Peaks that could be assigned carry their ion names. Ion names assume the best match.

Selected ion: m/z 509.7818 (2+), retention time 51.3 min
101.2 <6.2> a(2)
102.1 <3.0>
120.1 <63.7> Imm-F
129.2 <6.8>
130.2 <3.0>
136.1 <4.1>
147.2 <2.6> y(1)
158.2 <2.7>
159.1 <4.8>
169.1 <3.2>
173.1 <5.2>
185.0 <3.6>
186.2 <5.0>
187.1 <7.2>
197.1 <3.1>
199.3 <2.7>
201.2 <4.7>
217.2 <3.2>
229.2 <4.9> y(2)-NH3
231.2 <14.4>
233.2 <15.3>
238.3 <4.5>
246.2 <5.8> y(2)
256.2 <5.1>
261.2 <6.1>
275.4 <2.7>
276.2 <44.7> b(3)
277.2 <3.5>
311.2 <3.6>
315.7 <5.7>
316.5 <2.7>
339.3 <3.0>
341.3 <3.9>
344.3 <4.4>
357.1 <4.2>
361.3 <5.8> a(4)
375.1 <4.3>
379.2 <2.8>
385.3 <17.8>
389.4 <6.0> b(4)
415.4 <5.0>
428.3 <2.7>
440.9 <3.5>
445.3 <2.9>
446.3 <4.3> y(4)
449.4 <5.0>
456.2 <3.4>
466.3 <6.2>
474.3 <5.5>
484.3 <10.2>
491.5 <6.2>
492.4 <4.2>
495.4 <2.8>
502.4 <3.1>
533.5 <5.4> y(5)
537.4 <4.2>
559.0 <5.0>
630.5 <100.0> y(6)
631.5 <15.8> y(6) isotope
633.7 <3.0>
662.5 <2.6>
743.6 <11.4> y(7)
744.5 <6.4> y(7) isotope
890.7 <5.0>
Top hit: GAFIPSAEVK (99%)
Modified residues: none | Calculated monoisotopic mass: 1017.5495 Da | Explained intensity: 53% | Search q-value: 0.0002 | Taxon: Deinococcus radiodurans | Observed mass: 1017.549 Da

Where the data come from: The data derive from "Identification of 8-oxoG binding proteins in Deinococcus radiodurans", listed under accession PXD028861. Species: Deinococcus radiodurans R1 = ATCC 13939 = DSM 20539. Peptides were produced with trypsin as the protease. MS2 fragmentation method: HCD. Low-resolution MS/MS; allow 0.5 m/z on fragment masses.